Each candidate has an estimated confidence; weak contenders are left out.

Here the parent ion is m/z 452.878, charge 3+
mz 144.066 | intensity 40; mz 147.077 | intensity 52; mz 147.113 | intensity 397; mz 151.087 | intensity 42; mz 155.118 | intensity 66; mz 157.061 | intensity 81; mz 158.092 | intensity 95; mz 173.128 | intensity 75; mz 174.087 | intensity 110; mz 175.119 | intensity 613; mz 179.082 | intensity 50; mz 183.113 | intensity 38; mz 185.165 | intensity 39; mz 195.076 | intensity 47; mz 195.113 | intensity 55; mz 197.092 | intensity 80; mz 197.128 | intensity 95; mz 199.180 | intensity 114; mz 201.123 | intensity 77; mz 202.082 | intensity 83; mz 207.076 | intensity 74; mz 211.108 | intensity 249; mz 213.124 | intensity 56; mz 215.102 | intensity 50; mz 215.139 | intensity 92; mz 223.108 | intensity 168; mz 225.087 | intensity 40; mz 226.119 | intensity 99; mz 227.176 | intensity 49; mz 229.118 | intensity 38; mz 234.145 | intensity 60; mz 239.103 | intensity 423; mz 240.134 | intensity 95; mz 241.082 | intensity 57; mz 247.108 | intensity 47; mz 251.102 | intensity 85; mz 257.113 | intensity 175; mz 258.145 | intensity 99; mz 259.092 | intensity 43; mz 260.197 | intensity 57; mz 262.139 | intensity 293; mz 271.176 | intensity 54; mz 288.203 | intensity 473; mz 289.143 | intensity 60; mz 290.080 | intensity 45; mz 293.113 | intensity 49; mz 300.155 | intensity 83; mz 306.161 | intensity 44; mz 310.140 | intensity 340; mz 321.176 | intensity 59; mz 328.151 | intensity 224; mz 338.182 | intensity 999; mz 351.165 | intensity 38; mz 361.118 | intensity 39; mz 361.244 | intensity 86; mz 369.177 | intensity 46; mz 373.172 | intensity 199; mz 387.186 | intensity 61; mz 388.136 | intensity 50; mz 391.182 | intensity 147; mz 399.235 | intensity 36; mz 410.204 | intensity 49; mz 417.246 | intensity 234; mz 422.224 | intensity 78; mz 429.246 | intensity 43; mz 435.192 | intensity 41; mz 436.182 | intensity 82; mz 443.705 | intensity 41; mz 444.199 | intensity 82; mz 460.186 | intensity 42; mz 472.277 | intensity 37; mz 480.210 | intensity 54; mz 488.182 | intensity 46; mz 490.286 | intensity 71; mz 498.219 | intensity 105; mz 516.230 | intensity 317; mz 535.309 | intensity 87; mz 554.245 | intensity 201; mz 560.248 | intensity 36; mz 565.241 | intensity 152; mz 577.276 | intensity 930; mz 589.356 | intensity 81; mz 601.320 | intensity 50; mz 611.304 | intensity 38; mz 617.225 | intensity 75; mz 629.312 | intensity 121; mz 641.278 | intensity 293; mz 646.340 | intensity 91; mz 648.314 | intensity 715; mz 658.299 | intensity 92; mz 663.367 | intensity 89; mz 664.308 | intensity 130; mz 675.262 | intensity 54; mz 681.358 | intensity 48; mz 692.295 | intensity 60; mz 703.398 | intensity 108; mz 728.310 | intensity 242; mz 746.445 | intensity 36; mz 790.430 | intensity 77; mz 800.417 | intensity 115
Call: KEEQ(deam)LSSYEDK
How sure: 0.99
Competing matches: none
Elemental formula: C57H89N13O25
Calculated mass: 1355.6093 Da
Organism: Homo sapiens
Precursor neutral mass: 1355.612 Da
Order not shown by the fragments: K1-E2
Peak assignments:
147.113,y1
516.230,b4
262.139,y2
641.278,y5
728.310,y6
554.245,y4
373.172,y3-H2O
391.182,y3
629.312,b5
498.219,b4-H2O
258.145,b2
240.134,b2-H2O
387.186,b3
601.320,a5
388.136,int. EEQ(deam)
369.177,b3-H2O
611.304,b5-H2O

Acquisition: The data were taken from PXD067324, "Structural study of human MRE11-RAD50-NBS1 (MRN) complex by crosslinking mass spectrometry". Taxonomy: Homo sapiens. Crosslinking mass spectrometry of purified recombinant human MRE11-RAD50-NBS1 (MRN) complex bound to DNA in the presence of ATM, to support cryo-EM structural models of DNA end sensing. One crosslinked gel sample was injected twice with two stepped collision energy settings. Digested with trypsin. The mass spectrometer was Orbitrap Exploris 480. Peaks come from MaxQuant's processed lists, in which most multiply charged fragments are given as 1+.